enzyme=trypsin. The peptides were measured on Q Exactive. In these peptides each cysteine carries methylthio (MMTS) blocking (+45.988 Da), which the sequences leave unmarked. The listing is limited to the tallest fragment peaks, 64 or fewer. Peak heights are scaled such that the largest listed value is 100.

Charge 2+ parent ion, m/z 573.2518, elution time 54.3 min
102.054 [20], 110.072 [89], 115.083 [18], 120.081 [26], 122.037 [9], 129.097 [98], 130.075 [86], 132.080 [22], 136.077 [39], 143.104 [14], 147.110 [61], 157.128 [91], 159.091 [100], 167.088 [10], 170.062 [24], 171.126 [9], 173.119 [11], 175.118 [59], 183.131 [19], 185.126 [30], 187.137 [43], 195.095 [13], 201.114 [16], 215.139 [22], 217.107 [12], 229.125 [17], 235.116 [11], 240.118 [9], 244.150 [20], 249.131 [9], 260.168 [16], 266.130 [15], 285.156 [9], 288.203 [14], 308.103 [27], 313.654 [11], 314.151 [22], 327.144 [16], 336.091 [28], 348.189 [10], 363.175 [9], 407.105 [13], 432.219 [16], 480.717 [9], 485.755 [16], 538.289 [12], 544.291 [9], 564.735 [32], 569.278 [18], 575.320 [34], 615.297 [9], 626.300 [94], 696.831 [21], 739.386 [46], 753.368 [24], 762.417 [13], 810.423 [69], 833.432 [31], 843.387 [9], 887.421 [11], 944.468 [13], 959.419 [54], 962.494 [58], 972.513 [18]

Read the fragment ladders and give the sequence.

The precursor at m/z 573.2518, charge 2+, has a neutral mass of 1144.489 Da.

y fragments, read from the C-terminus, starting with one water and one proton (19.018):
y1 175.118: +156.100 = R
y3 432.219: +257.101 = tentatively A + W, or E + Q, order unknown
y4 569.278: +137.059 = H
y5 626.300: +57.022 = G
y6 739.386: +113.086 = L/I
y7 810.423: +71.037 = A
y8 959.419: +148.996 = C(+45.99)
Gap between the last y ion and the whole peptide (MH+): 186.08 = W

Reading, N- to C-terminus: WCALGH<257.101>R (unresolved stretches are given as masses). L is written for L/I.

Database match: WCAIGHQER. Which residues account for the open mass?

257.101 = QE (calculated 257.101)
Its calculated mass is 1144.491 Da, and the precursor gives 1144.489.

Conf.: 0.99
Fragment matches:
y1	175.118
y3	432.219
y4	569.278
y5	626.300
y5++	313.654
y6	739.386
y7	810.423
y8	959.419
p-NH3++	564.735
imm E	102.054
imm H	110.072
imm W	159.091